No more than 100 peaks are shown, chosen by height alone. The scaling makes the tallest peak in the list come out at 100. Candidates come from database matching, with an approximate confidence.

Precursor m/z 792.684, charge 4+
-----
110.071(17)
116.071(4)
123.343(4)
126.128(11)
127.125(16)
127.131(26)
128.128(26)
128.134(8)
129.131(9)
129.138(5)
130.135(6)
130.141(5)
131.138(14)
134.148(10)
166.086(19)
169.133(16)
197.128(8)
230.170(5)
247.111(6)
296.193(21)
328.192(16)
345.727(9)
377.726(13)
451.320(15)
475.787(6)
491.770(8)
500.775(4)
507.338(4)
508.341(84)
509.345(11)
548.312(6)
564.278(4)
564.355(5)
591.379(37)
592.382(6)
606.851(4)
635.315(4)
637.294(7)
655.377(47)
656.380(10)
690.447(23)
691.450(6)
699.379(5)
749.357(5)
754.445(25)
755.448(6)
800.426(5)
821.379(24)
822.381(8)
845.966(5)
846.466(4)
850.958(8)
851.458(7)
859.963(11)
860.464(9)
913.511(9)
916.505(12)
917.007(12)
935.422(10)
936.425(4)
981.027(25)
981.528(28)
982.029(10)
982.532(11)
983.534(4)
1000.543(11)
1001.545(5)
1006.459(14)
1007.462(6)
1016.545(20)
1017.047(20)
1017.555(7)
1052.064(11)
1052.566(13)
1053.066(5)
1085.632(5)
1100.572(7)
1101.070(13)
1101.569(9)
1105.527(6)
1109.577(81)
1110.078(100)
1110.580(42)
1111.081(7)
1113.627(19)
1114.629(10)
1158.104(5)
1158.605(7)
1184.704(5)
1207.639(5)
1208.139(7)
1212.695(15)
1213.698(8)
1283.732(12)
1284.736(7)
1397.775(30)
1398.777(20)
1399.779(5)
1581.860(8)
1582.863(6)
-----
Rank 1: VTDRNITLSLVANPSHLEAADPVVM[+15.9949]GK[+304.2071]
Confidence in the match: confident
Chemical formula: C131[13C]7H232N36[15N]2O44S; Calculated monoisotopic mass: 3166.6981 Da; Bond coverage: 20 of 26; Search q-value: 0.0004; Protein: 2-oxoglutarate dehydrogenase complex component E1 (Ogdh, Q60597); Taxon: Mus musculus; Stretches of unproven order: V1-I6, P14-S15
Interpreted peaks: 110.07 is immonium H | 126.13 is reporter | 127.13 is reporter | 127.13 is reporter | 128.13 is reporter | 128.13 is reporter | 129.13 is reporter | 129.14 is reporter | 130.14 is reporter | 130.14 is reporter | 131.14 is reporter | 134.15 is reporter | 169.13 is internal PV-CO | 197.13 is internal PV | 247.11 is internal VM[+15.9949] | 296.19 is y3-CH4SO++ | 328.19 is y3++ | 345.73 is y4-CH4SO++ | 377.73 is y4++ | 451.32 is y1+ | 475.79 is y6++ | 491.77 is b9-H2O++ | 500.78 is b9++ | 508.34 is y2+ | 509.35 is y2+ M+1 | 548.31 is b10-H2O++ | 564.28 is internal PSHLE | 591.38 is y3-CH4SO+ | 592.38 is y3-CH4SO+ M+1 | 606.85 is b11++ | 635.32 is internal PSHLEA | 655.38 is y3+ | 656.38 is y3+ M+1 | 690.45 is y4-CH4SO+ | 691.45 is y4-CH4SO+ M+1 | 699.38 is b6+ | 754.45 is y4+ | 755.45 is y4+ M+1 | 800.43 is b7+ | 850.96 is b16-H2O++ | 851.46 is b16-H2O++ M+1 | 859.96 is b16++ | 860.46 is b16++ M+1 | 913.51 is b8+ | 916.51 is b17++ | 917.01 is b17++ M+1 | 981.03 is b18++ | 981.53 is b18++ M+1 | 982.03 is b18++ M+2 | 982.53 is b18++ M+3 | 1000.54 is b9+ | 1001.55 is b9+ M+1 | 1016.55 is b19++ | 1017.05 is b19++ M+1 | 1017.56 is b19++ M+2 | 1052.06 is b20++ | 1052.57 is b20++ M+1 | 1053.07 is b20++ M+2 | 1085.63 is a10+ | 1100.57 is b21-H2O++ | 1101.07 is b21-NH3++ | 1101.57 is b21-NH3++ M+1 | 1109.58 is b21++ | 1110.08 is b21++ M+1 | 1110.58 is b21++ M+2 | 1111.08 is b21++ M+3 | 1113.63 is b10+ | 1114.63 is b10+ M+1 | 1158.10 is b22++ | 1158.61 is b22++ M+1 | 1184.70 is a11+ | 1207.64 is b23++ | 1208.14 is b23++ M+1 | 1212.70 is b11+ | 1213.70 is b11+ M+1 | 1283.73 is b12+ | 1284.74 is b12+ M+1 | 1397.78 is b13+ | 1398.78 is b13+ M+1 | 1399.78 is b13+ M+2 | 1581.86 is b15+ | 1582.86 is b15+ M+1

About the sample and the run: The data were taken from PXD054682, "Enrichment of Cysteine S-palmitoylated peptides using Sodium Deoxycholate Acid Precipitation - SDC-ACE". Organisms in this study: Acyrthosiphon pisum and Mus musculus. Experimental condition: material: tissue membrane protein fraction (pooled TMT mix of six tissues); tmt channels: kidney, heart, brain, liver, brown adipose tissue, white adipose tissue (2 replicates each), tissue mixture; extract: SDC-ACE enriched de-palmitoylated peptides; method: TMTpro labelling, high pH RP fractionation, Orbitrap Exploris 480, HCD; fraction: high pH fraction 05. Digestion protease: trypsin. Which fragmentation method? HCD.